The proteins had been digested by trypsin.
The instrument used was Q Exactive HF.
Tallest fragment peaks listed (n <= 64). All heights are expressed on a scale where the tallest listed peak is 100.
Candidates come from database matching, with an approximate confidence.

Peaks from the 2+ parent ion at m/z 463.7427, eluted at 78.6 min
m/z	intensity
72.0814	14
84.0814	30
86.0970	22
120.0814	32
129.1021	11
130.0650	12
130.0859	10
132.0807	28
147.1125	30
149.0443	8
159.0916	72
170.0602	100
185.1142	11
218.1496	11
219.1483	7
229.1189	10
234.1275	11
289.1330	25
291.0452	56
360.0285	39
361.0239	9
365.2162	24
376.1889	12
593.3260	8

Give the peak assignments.
147.1125	y1
218.1496	y2
365.2162	y3
593.3260	y5
129.1021	y1-H2O
130.0859	y1-NH3
376.1889	internal-FVE
72.0814	Imm-V
84.0814	Imm-K-NH3
120.0814	Imm-F
159.0916	Imm-W

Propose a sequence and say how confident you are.
WFVEFAK
Estimated probability: 0.99

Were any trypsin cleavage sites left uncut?
Zero missed sites.